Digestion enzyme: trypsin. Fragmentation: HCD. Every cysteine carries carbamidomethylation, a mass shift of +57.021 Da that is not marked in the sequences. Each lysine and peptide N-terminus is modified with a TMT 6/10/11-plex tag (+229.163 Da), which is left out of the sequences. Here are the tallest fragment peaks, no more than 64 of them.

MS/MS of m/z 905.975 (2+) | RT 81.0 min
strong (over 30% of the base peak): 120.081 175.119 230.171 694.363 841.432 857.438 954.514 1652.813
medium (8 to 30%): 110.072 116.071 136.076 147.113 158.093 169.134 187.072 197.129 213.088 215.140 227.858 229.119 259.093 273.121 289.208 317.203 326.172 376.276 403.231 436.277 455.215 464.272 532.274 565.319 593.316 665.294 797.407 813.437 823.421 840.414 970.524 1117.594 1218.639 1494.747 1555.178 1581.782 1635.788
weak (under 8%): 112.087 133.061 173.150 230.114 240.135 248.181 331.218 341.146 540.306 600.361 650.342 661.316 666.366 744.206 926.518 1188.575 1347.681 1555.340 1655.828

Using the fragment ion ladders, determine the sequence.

The uncharged mass of the precursor at m/z 905.975 (2+) is 1809.935 Da.

y ions read from the C-terminal end; the starting point is water plus a proton (19.018):
y1 175.119: +156.101 = R
y3 403.231: +228.112 = tentatively D + L/I, or E + V, or M + P, order unknown
y4 532.274: +129.043 = E
y5 661.316: +129.042 = E
y7 857.438: +196.122 = tentatively P + V, order unknown
y8 970.524: +113.086 = L/I
y9 1117.594: +147.070 = F
y10 1218.639: +101.045 = T
y11 1347.681: +129.042 = E
y12 1494.747: +147.066 = F
What remains between the final y ion and the whole peptide (MH+)? 316.20 = S with the terminal +229.16

b ions: N-terminus first, starting mass one proton (1.007):
b1 317.203: +316.196 = S with the terminal +229.16
b2 464.272: +147.069 = F
b3 593.316: +129.044 = E
b4 694.363: +101.047 = T
b5 841.432: +147.069 = F
b6 954.514: +113.082 = L/I

Combined: SFETFL<196.122>EE<228.112>R. These steps give only the mass of each gap. Mass does not tell L from I, so L stands for either.

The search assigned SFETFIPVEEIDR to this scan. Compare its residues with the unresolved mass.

The gap of 196.122 is PV, calculated 196.121.
The gap of 228.112 is ID, calculated 228.111.
Calculated mass 1809.935 Da; observed 1809.935 Da.

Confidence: 0.99
Labelled peaks:
175.12,y1
403.23,y3
532.27,y4
661.32,y5
857.44,y7
970.52,y8
1117.59,y9
1218.64,y10
1347.68,y11
1494.75,y12
317.20,b1
464.27,b2
593.32,b3
694.36,b4
841.43,b5
954.51,b6
158.09,y1-NH3
273.12,y2-NH3
840.41,y7-NH3
823.42,b5-H2O
289.21,a1
436.28,a2
565.32,a3
666.37,a4
813.44,a5
926.52,a6
169.13,PV-CO internal
197.13,PV internal
229.12,VE internal
259.09,EE internal
326.17,PVE internal
455.22,PVEE internal
112.09,immonium R-NH3
120.08,immonium F
230.17,intact tag